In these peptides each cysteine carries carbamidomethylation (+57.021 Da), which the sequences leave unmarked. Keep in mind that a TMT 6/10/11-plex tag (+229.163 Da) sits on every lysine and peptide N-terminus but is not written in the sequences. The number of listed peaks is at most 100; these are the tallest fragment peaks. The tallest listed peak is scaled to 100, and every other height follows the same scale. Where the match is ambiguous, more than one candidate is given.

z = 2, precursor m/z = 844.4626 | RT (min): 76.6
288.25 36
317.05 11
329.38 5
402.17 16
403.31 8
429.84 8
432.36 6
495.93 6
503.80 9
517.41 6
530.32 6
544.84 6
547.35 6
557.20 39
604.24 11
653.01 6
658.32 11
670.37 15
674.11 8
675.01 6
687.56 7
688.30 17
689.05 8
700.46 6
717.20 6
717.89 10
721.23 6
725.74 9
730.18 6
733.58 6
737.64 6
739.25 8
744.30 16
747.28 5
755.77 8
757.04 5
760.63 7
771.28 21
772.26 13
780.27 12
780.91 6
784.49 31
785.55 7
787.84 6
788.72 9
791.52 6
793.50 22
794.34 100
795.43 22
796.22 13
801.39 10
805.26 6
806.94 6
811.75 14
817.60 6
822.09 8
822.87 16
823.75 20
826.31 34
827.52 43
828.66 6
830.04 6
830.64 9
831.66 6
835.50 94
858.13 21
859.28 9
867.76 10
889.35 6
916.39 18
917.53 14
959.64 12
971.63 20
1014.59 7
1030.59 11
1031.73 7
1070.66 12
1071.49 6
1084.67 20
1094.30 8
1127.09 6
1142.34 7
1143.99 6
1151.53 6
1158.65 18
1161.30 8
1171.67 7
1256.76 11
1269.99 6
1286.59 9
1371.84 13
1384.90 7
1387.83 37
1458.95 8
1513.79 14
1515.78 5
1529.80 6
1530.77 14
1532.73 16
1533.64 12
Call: ATQQAELLSAEAAR
ID confidence: 99%
Modified residues: only the fixed ones | Precursor mass error: +0.2 ppm | Share of listed intensity explained: 26% | Bonds covered: 11 of 13 | Protein match: Dual adapter for phosphotyrosine and 3-phosphotyrosine and 3-phosphoinositide (PAPYR_9614, A0ABQ8UAL9)
Assigned peaks:
m/z 317.05: y3
m/z 402.17: b2
m/z 517.41: y5
m/z 530.32: b3
m/z 604.24: y6
m/z 658.32: b4
m/z 700.46: y7-NH3
m/z 830.64: y8
m/z 831.66: y8 13C
m/z 835.50: p-H2O++
m/z 959.64: y9
m/z 971.63: b7
m/z 1030.59: y10
m/z 1031.73: y10 13C
m/z 1084.67: b8
m/z 1158.65: y11
m/z 1171.67: b9
m/z 1286.59: y12
m/z 1371.84: b11
m/z 1387.83: y13
m/z 1513.79: b13

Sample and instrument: Source species: Paratrimastix pyriformis. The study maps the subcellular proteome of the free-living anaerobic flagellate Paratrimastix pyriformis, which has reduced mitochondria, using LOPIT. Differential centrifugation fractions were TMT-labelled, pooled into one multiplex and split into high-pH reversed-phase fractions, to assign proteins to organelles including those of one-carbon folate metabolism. The sample: material: cells; tmt channels: differential centrifugation subcellular fractions (LOPIT). Proteolysis was carried out with trypsin. Fragment spectra were generated by CID and measured on Orbitrap Fusion. Fragment m/z values are accurate only to about 0.5.